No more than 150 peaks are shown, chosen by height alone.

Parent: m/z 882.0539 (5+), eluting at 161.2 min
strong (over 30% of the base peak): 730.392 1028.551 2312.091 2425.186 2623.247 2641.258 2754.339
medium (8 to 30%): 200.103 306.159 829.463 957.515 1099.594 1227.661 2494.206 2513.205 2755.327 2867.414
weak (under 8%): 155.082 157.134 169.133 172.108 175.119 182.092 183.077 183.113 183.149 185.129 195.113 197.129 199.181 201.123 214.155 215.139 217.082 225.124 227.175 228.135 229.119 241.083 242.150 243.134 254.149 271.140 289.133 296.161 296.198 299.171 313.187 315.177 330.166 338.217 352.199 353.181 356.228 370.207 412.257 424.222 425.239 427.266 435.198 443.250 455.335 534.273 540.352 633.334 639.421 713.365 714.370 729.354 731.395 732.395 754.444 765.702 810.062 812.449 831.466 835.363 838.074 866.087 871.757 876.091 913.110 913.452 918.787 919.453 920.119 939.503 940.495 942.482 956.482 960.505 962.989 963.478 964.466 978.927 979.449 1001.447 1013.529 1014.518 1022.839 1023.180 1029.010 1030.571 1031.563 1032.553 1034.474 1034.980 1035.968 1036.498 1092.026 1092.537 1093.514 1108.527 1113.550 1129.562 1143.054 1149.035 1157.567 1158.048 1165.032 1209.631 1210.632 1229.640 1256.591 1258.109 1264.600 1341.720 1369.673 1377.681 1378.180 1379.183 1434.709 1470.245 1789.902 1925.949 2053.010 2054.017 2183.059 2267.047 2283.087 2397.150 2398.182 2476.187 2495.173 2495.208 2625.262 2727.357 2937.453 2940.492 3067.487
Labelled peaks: 175.119 -> y1 +R, 306.159 -> y2 +M, 435.198 -> y3 +E, 534.273 -> y4 +V, 633.334 -> y5 +V, 730.392 -> y6 +P, 829.463 -> y7 +V, 957.515 -> y8 +Q, 1028.551 -> y9 +A, 1099.594 -> y10 +A, 1227.661 -> y11 +Q, 356.228 -> b3 +KVQ, 427.266 -> b4 +A, 540.352 -> b5 +L, 639.421 -> b6 +V, 754.444 -> b7 +D, 1014.518 -> b9 +EM, 1129.562 -> b10 +D, 962.989 -> b16++, 2183.059 -> b18 +EE, 1092.026 -> b18++, 2312.091 -> b19 +E, 2425.186 -> b20 +I, 1256.591 -> b21++ +S, 838.074 -> b21+++, 2641.258 -> b22 +E, 2754.339 -> b23 +L, 1377.681 -> b23++, 918.787 -> b23+++, 2867.414 -> b24 +L, 956.482 -> b24+++, 1022.839 -> b26+++ +AQ, 289.133 -> y2-NH3, 713.365 -> y6-NH3, 939.503 -> y8-H2O, 940.495 -> y8-NH3, 1209.631 -> y11-H2O, 1210.632 -> y11-NH3, 338.217 -> b3-H2O, 2494.206 -> b21-H2O, 2495.173 -> b21-NH3, 2623.247 -> b22-H2O, 157.134 -> int AL-CO, 169.133 -> int VP-CO, 172.108 -> int QA-CO, 183.113 -> int IS-H2O, 185.129 -> int AL, 197.129 -> int VP, 199.181 -> int LL-CO, 200.103 -> int QA, 201.123 -> int IS, 214.155 -> int QL-CO, 215.139 -> int EI-CO, 217.082 -> int SE, 225.124 -> int EI-H2O, 227.175 -> int LL, 228.135 -> int VQ, 229.119 -> int VE, 242.150 -> int QL, 243.134 -> int EI, 271.140 -> int QAA, 296.198 -> int VPV, 299.171 -> int VQA, 313.187 -> int QAL, 330.166 -> int EIS, 370.207 -> int QLQ, 412.257 -> int VQAL, 425.239 -> int PVVE, 443.250 -> int ISEL, 714.370 -> y6-NH3 isotope, 731.395 -> y6 isotope, 1378.180 -> b23++ isotope, 2495.208 -> b21-H2O isotope, 2755.327 -> b23 isotope
First choice: KVQALVDEMDFLRQNHEEEISELLAQLQAAQVPVVEMR
Match confidence: high, 99%
Alternative assignments: n/a
Mods: none | Molecular formula: C191H313N53O62S2 | Mass error: -1.8 ppm | Share of listed intensity explained: 82% | Order taken from the database: K1-Q3, E8-M9, F11-H16, A25-Q26

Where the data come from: Conditions of this sample: organism: Carassius carassius. Enzymatic digestion was performed using trypsin. Instrument = Q Exactive.